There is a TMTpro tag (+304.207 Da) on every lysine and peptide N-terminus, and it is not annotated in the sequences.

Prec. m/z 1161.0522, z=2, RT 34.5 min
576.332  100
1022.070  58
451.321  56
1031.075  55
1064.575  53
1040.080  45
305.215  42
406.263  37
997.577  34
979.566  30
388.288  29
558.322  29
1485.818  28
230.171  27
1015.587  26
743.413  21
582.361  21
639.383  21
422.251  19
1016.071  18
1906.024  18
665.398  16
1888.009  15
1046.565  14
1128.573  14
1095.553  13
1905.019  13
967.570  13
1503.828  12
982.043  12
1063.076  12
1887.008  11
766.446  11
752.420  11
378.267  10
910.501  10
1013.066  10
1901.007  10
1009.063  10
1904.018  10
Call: TST[+79.9663]PVRS[+79.9663]PGGSTM[+15.9949]MK (0.65) / TS[+79.9663]TPVRS[+79.9663]PGGSTM[+15.9949]MK (0.15)
Observed mass: 2320.090 Da
Labelled peaks under the best match: {"305.22": "intact tag", "378.27": "a1", "406.26": "b1", "451.32": "y1", "576.33": "b3-H3PO4", "582.36": "y2", "665.40": "y3-CH4SO", "766.45": "y4-CH4SO", "910.50": "y6-CH4SO", "1064.58": "y8-CH4SO", "1095.55": "b7-H3PO4", "1128.57": "y8"}

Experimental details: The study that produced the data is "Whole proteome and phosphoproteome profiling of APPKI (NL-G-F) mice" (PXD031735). The sample was obtained from Mus musculus. The sample: material: brain. Protease for the digest: trypsin. Fragmentation: HCD; instrument: Q Exactive HF.